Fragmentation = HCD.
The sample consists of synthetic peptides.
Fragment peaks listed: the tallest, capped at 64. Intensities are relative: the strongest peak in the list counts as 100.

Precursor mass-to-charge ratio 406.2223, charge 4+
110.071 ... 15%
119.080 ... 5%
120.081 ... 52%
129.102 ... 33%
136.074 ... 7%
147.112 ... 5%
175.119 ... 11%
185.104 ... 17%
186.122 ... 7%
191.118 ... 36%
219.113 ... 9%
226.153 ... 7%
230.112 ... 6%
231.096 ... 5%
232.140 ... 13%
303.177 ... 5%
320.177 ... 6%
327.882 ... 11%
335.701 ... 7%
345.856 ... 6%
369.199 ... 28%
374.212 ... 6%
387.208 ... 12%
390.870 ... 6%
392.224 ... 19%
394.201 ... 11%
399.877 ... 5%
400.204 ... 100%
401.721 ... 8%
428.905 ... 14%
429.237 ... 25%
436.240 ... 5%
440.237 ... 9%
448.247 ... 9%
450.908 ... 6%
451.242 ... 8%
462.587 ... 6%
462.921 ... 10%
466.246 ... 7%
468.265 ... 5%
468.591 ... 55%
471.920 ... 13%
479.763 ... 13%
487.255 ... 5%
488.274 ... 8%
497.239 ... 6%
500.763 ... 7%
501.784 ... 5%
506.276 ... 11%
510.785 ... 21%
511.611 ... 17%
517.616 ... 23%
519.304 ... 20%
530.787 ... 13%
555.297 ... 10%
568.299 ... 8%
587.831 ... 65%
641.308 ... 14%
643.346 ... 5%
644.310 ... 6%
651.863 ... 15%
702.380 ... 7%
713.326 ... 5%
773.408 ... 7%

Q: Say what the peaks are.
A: 175.119 (y(1)) | 303.177 (y(2)) | 440.237 (y(3)) | 568.299 (y(4)) | 519.304 (y(8)^2+) | 587.831 (y(9)^2+) | 392.224 (y(9)^3+) | 651.863 (y(10)^2+) | 702.380 (y(11)^2+) | 468.591 (y(11)^3+) | 517.616 (y(12)^3+) | 219.113 (b(2)) | 510.785 (y(8)-17^2+) | 643.346 (y(10)-17^2+) | 191.118 (a(2)) | 401.721 (parent-18^4+) | 230.112 (TQ internal) | 110.071 (imm(H)) | 120.081 (imm(F))

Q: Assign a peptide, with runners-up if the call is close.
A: AFTQHSRLIQHQR, probability 0.99